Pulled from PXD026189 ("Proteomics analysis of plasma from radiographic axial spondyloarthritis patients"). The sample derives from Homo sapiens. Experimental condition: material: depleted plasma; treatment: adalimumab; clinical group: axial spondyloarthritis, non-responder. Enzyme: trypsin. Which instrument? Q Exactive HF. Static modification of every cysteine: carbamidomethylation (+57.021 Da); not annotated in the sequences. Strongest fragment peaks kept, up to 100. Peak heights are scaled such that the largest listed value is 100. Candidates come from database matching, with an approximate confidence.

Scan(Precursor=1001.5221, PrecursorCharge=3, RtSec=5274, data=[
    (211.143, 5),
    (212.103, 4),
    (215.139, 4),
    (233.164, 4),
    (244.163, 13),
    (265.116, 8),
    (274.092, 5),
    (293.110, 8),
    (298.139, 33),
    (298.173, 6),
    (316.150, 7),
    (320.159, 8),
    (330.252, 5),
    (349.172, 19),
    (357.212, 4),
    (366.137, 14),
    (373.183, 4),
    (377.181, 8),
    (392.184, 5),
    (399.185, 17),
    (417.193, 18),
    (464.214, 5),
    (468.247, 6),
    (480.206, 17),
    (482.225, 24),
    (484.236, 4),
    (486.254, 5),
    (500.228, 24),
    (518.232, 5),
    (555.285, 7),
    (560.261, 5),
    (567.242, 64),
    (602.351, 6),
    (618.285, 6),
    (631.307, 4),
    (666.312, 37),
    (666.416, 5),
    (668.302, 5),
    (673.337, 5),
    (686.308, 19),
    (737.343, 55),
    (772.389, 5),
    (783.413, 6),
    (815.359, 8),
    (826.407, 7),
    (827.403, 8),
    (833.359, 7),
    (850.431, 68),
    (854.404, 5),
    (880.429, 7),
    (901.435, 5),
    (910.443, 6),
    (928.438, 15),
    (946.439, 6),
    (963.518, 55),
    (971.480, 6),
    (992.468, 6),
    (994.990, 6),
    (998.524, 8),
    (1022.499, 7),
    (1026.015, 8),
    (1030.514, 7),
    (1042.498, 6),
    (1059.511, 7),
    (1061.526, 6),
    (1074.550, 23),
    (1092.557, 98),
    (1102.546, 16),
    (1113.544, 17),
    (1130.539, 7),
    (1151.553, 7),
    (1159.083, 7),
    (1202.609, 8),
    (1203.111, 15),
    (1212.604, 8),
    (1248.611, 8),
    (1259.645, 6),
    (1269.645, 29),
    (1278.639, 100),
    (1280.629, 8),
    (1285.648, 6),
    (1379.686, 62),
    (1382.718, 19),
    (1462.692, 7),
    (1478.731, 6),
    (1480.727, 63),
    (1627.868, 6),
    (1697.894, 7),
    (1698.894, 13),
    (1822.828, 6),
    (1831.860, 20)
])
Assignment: AALTELSLGSAYQAMILGVDSKN[Deamidated]IFNFK
Reliability: 0.80
Also possible: another sequence or form, probability 0.20
Annotated peaks:
mz,ion
555.285,y4
783.413,y6
998.524,y8
1113.544,y9
1212.604,y10
1269.645,y11
1382.718,y12
1697.894,y15
994.990,y17++
1030.514,y18++
1102.546,y20++
1159.083,y21++
1202.609,y22++
357.212,b4
486.254,b5
468.247,b5-H2O
1203.111,y22++ isotope
1698.894,y15 isotope